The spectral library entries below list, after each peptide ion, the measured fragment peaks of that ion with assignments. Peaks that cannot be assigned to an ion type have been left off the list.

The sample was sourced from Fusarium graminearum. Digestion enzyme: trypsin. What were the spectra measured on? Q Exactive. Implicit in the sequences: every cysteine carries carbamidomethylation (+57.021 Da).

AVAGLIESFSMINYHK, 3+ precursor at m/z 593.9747
143.118 [100.0] a2
147.113 [5.8] y1
171.113 [43.6] b2
207.113 [5.6] SF-CO internal
215.140 [9.3] IE-CO internal
235.108 [27.7] SF internal
242.151 [39.2] b3
243.133 [10.8] IE internal
266.162 [8.5] y2-H2O
284.172 [20.3] y2
355.234 [5.7] AGLI internal
447.234 [12.4] y3
561.280 [23.1] y4
674.366 [17.5] y5
805.401 [15.2] y6
892.436 [34.4] y7
1039.505 [21.2] y8
1126.538 [41.7] y9
1237.584 [10.3] y10-H2O
1255.583 [38.3] y10
1368.675 [7.9] y11
Certainty: confident

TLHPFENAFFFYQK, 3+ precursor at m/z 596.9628
129.103 [17.3] y1-H2O
136.076 [30.7] imm. Y
147.113 [16.1] y1
187.145 [17.1] a2
217.134 [14.6] PF-CO internal
235.120 [14.1] HP internal
245.130 [14.0] PF internal
257.161 [28.6] y2-H2O
258.145 [47.3] y2-NH3
267.150 [51.3] FF-CO internal
275.171 [29.6] y2
283.145 [20.1] FY-CO internal
292.129 [31.0] YQ internal
295.145 [61.1] FF internal
311.139 [13.4] FY internal
334.189 [12.7] b3-H2O
352.198 [79.4] b3
374.172 [12.9] PFE internal
420.207 [13.1] b7^2
438.236 [75.0] y3
442.213 [14.6] FFF internal
488.216 [19.7] PFEN internal
559.252 [27.1] PFENA internal
585.304 [77.2] y4
725.364 [30.0] b6
732.373 [100.0] y5
839.407 [60.2] b7
879.443 [38.2] y6
882.446 [11.1] a8
893.424 [10.6] b8-NH3
910.442 [55.3] b8
1057.515 [12.8] b9
Certainty: confident